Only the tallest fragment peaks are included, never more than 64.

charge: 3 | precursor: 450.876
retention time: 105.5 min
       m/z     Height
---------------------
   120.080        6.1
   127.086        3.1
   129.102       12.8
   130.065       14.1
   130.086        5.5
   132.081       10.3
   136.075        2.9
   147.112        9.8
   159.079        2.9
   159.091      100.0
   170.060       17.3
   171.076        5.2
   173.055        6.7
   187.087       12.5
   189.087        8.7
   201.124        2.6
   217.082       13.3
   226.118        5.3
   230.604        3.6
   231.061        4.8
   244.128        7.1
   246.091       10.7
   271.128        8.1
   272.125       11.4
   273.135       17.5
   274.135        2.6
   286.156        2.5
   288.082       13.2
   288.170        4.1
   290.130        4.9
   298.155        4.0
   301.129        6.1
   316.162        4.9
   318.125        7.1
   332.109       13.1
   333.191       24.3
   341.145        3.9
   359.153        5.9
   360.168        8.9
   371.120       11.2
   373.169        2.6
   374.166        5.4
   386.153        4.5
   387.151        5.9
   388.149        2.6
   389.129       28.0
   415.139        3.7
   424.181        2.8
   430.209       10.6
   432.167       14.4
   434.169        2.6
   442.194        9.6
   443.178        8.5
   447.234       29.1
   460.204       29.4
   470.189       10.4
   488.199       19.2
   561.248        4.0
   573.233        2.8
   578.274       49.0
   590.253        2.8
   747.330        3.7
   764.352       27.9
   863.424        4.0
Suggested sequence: TDDGVVWMNWK
Reliability: confident
Explained intensity: 75%; Cleavages seen: 9 of 10; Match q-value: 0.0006; Protein match: Fibrinogen beta chain (FGB, P02675); Protein's organism: Homo sapiens; Neutral mass: 1349.606 Da; Peptide ends: one end was not made by the enzyme; Order not shown by the fragments: T1-D2
Interpreted peaks:
- 159.091: Imm-W
- 578.274: y(4)
- 460.204: a(5)
- 447.234: y(3)
- 389.129: b(4)
- 764.352: y(5)
- 333.191: y(2)
- 488.199: b(5)
- 273.135: int(NW-CO)
- 432.167: int(WMN)
- 217.082: b(2)
- 288.082: int(DDG)
- 332.109: b(3)
- 129.102: y(1)-H2O
- 272.125: int(DGV)
- 371.120: b(4)-H2O
- 246.091: int(MN)
- 430.209: y(3)-NH3
- 470.189: b(5)-H2O
- 147.112: y(1)
- 189.087: a(2)
- 318.125: int(WM)
- 173.055: int(DG)
- 301.129: int(NW)
- 387.151: int(DDGV)
- 130.086: y(1)-NH3
- 374.166: y(5)-NH3++
- 290.130: int(WM-CO)
- 316.162: y(2)-NH3
- 231.061: int(DD)
- 863.424: y(6)
- 561.248: y(4)-NH3
- 747.330: y(5)-NH3
- 286.156: int(VW)

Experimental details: Material from Homo sapiens was analysed. Experimental condition: material: L-PRF conditioned medium; extract: conditioned medium, 3 kDa ultrafiltration. Digestion protease: trypsin. Data were collected with HCD fragmentation on LTQ Orbitrap Elite.